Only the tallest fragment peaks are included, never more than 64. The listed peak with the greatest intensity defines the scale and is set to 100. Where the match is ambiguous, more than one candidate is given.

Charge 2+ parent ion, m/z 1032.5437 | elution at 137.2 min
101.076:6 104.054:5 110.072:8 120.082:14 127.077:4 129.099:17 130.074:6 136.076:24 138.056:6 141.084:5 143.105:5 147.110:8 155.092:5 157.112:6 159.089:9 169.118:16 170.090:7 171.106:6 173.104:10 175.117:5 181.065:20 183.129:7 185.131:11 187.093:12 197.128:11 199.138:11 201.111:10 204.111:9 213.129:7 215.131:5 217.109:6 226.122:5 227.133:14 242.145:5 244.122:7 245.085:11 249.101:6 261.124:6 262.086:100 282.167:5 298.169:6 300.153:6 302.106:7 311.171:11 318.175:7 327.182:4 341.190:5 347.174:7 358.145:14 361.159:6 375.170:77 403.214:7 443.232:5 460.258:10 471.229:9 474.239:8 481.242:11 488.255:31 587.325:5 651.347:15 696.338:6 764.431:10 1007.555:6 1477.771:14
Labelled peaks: 318.175 y_3, 481.242 y_4, 651.347 y_6, 764.431 y_7, 1007.555 y_10, 1477.771 y_14, 262.086 b_2, 375.170 b_3, 488.255 b_4, 587.325 b_5, 311.171 b_3-CH4SO, 358.145 b_3-NH3, 471.229 b_4-NH3, 347.174 a_3, 460.258 a_4, 197.128 int(VP), 104.054 M immonium, 136.076 Y immonium
Best match: NM[+15.9949]IIVPEMIGSVIGIYNGK (99%)
Molecular formula: C92H154N22O27S2 | Cleavages seen: 9 of 18 | Residues the ladder does not order: N1-M2, P6-I9, G10-V12, G14-I15, N17-K19

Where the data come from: The analysed material came from Solanum tuberosum. Recorded for this sample: material: tuber tissue. Peptides were produced with trypsin as the protease. Analysis was carried out on Q Exactive.